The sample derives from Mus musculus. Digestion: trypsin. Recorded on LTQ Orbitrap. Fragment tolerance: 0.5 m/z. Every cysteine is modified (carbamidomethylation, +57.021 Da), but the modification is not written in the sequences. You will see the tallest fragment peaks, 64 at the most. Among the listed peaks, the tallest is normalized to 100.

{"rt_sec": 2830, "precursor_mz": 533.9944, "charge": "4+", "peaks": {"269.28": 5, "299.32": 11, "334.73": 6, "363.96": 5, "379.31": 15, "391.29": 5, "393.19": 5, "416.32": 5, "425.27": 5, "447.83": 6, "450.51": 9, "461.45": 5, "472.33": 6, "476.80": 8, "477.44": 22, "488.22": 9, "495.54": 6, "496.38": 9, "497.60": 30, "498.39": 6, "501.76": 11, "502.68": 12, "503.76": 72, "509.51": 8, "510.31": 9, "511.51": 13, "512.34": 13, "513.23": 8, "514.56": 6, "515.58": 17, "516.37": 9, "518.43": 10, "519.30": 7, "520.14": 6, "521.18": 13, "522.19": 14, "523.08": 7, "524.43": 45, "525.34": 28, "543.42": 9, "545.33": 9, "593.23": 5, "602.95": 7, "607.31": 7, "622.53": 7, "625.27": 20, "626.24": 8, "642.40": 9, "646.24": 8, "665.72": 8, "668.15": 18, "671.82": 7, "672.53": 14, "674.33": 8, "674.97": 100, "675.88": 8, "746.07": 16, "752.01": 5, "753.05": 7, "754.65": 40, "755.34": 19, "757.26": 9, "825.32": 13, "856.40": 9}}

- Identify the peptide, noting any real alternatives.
  MHSVGICGSDVHYWEHGR[Label:13C(6)]
Confidence in the match: 99%

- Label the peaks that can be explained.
  545.33 y8 2+; 602.95 y9 2+; 646.24 y10 2+; 674.97 y11 2+; 450.51 y11 3+; 754.65 y12 2+; 503.76 y12 3+; 668.15 y17 3+; 512.34 b5; 625.27 b6; 607.31 b6-H2O; 626.24 b6 iso1

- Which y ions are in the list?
  y8, y9, y10, y11, y12 and y17.

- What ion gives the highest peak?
  Assignment for m/z 674.97: y11 2+, i.e. the last 11 residues (GSDVHYWEHGR), charge 2+.